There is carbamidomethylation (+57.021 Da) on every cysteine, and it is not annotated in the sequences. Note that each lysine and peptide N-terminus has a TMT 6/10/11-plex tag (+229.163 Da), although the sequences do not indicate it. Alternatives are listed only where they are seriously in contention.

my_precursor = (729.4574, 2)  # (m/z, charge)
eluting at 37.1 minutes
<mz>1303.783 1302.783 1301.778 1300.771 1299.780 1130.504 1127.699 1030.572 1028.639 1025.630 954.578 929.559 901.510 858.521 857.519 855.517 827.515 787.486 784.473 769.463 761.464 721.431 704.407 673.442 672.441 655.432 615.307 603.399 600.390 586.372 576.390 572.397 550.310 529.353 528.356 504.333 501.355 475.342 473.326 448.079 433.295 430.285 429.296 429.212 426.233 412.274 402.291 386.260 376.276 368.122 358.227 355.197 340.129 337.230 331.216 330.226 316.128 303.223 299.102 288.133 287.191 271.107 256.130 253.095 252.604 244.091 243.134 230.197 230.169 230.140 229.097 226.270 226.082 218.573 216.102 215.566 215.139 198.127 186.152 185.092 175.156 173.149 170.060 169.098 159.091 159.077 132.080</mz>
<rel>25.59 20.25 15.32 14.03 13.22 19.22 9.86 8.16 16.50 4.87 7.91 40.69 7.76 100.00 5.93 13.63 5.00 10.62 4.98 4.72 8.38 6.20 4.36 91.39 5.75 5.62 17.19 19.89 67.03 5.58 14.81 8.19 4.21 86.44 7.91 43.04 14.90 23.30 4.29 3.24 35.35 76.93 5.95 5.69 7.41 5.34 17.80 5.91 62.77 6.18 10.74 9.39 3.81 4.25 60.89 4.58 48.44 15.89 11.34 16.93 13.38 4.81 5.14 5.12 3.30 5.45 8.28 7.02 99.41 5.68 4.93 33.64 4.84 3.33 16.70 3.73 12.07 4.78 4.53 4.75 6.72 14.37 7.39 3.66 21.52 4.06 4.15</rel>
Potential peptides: {"TVVAPSAVAGK": "firm, 99%"}
Modifications: only the fixed ones | Mass error: -1.1 ppm | Backbone bonds with an ion: 10 of 10 | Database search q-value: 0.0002 | Source protein: NADH dehydrogenase [ubiquinone] 1 beta subcomplex subunit 11, mitochondrial (NDUFB11, Q9NX14) | Protein's organism: Homo sapiens | Neutral mass: 1456.900 Da | Order not fixed by the main ion series: none
Marked peaks:
- 159.08: SA internal
- 169.10: AP internal
- 185.09: PS internal
- 230.17: intact tag
- 256.13: APS internal
- 303.22: a1
- 331.22: b1
- 355.20: VAPS internal
- 376.28: y1
- 402.29: a2
- 412.27: b2-H2O
- 426.23: PSAVA internal
- 430.29: b2
- 433.30: y2
- 501.36: a3
- 504.33: y3
- 529.35: b3
- 572.40: a4
- 586.37: y4-NH3
- 600.39: b4
- 603.40: y4
- 761.46: y6
- 784.47: b6
- 827.52: a7
- 855.52: b7
- 858.52: y7
- 929.56: y8
- 954.58: b8
- 1127.70: y10

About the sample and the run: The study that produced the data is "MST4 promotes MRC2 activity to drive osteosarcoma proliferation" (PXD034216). The sample was obtained from Homo sapiens. Conditions of this sample: strain: SaOS-2; material: osteosarcoma cells; tmt mix: MST4 overexpression and empty vector control, three replicates each. Protease for the digest: trypsin. The instrument in this experiment was Orbitrap Fusion; ions were fragmented by HCD.